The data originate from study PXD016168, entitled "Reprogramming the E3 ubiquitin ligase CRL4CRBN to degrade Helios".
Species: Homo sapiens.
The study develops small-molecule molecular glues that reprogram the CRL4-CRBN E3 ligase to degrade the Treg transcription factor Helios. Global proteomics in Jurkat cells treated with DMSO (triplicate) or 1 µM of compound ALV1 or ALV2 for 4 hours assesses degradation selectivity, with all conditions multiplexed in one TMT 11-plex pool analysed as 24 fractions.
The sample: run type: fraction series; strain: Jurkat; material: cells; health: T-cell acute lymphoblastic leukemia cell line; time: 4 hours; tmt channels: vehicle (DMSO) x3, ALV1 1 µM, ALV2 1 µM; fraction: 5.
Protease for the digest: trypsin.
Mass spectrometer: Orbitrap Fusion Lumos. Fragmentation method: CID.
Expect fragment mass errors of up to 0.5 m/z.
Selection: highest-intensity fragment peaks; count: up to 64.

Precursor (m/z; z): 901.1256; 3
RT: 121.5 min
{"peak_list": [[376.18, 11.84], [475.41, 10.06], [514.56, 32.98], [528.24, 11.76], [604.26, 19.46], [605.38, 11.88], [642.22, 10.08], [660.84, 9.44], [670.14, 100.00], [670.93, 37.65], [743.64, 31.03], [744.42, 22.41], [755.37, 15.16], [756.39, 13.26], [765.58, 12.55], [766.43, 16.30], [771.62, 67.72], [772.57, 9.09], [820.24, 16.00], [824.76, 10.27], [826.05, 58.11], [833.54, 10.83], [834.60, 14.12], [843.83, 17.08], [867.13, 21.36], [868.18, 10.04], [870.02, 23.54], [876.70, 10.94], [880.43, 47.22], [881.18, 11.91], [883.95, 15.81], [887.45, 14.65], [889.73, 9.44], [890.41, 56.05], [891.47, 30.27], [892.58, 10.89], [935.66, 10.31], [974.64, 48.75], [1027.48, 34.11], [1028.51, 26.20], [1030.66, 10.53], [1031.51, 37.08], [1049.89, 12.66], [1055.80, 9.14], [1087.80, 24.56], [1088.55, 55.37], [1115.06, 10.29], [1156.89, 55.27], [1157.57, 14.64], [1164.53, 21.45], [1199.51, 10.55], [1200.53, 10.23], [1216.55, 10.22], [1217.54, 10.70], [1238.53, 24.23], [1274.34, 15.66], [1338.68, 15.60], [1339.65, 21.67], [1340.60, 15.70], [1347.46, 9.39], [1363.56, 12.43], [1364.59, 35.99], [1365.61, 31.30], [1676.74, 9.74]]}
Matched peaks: y1+ +K(tmt) at 376.18; y2+ +V at 475.41; y3+ +E at 604.26; y5+ +ND at 833.54; y6+ +G at 890.41; y7+ +H at 1027.48; y7++ at 514.56; y10+ +PTI at 1338.68; y10++ at 670.14; y11++ +F at 743.64; y13++ +SL at 843.83; y16++ +LC(cam)T at 1030.66; y17++ +N at 1087.80; b4+ at 528.24; b5+ +N at 642.22; b6+ +L at 755.37; b10+ at 1216.55; b11+ +F at 1363.56; b18++ at 1049.89; y10-H2O++ at 660.84; y13-H2O++ at 834.60; a7+ at 887.45; y6+ 13C at 891.47; y7+ 13C at 1028.51
Suggested sequence: NLYHNLC(cam)TSLFPTIHGNDEVK(tmt) (99%)
PTMs: carbamidomethylation on C7 and a TMT 6/10/11-plex tag on K21 | Precursor mass error: +0.6 ppm | Protein's organism: Homo sapiens | Stretches of unproven order: N1-H4, C7-T8, S9-L10, P12-I14, N17-D18